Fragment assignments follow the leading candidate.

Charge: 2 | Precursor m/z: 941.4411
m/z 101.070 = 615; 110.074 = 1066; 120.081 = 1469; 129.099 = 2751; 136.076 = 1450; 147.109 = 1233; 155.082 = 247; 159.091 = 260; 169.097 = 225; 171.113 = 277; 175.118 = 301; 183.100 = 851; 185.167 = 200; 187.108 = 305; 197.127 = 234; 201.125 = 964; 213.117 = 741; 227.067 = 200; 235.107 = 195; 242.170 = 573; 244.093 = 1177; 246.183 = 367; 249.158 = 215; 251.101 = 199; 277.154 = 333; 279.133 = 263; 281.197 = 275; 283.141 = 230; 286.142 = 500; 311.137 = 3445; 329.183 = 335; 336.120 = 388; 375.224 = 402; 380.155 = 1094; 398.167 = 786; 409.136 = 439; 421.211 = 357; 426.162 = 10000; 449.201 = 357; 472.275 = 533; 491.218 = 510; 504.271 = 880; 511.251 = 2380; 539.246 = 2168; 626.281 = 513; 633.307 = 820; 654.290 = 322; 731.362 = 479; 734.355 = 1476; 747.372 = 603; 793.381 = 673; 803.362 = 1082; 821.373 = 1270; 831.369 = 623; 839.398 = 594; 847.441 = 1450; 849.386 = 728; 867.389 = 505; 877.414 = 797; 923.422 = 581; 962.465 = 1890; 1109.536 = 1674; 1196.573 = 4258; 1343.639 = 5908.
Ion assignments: y2 +VK (246.183) | y3 +E (375.224) | y4 +E (504.271) | y5 +E (633.307) | y6 +T (734.355) | y7 +L (847.441) | y8 +D (962.465) | y9 +F (1109.536) | y10 +S (1196.573) | y11 +F (1343.639) | b3 +(-17.03)-QAQ (311.137) | b4 +D (426.162) | b5 +I (539.246) | y15-17^2 (877.414) | b4-17 (409.136) | a2 (155.082) | a3 (283.141) | a4 (398.167) | a5 (511.251) | internal FS (235.107) | internal QD (244.093) | immonium Q (101.070) | immonium F (120.081)
Proposed sequence: (-17.03)-QAQDIFSFDLTEEEVK - confident, 99%
Modified residues: cyclisation to pyroglutamate on the N-terminus; Formula: C84H124N18O31; Precursor mass error: -0.2 ppm; Bond coverage: 12 of 15; Measured neutral mass: 1880.868 Da

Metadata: The sample was digested using trypsin.